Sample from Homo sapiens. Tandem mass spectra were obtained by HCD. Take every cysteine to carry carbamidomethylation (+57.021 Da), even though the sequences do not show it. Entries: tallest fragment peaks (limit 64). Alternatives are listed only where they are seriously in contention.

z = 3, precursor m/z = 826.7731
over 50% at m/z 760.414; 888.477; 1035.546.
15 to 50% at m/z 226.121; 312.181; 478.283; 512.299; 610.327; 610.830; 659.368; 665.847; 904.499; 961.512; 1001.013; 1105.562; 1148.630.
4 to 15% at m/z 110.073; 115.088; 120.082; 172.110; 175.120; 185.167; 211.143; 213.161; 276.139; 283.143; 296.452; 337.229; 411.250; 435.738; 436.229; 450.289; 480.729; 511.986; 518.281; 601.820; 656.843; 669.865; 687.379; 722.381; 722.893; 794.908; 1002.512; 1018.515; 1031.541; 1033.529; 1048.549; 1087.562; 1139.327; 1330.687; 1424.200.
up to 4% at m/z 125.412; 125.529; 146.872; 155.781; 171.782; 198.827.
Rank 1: IVQHPETVGSGPQLFQTFTVHR
Posterior probability: 0.99
Mods: none
Molecular formula: C112H172N32O32
Theoretical neutral mass: 2477.2815 Da
Backbone bonds with an ion: 16 of 21
Precursor neutral mass: 2477.297 Da
Residues whose order the peaks leave open: I1-V2, Q3-H4, P5-V8
Annotated peaks: 110.073: immonium H, 120.082: immonium F, 175.120: y1, 185.167: a2, 213.161: b2, 226.121: internal PQ, 283.143: internal GPQ, 312.181: y2, 411.250: y3, 435.738: y7-H2O(2+), 436.229: y7-NH3(2+), 450.289: a4, 478.283: b4, 512.299: y4, 518.281: y8(2+), 601.820: b12(2+), 656.843: b13-H2O(2+), 659.368: y5, 665.847: b13(2+), 687.379: y11(2+), 722.381: b14(2+), 760.414: y6, 888.477: y7, 904.499: b8, 961.512: b9, 1001.013: y18(2+), 1018.515: y8-NH3, 1035.546: y8, 1048.549: b10, 1087.562: b11-H2O, 1105.562: b11, 1148.630: y9, 1330.687: b13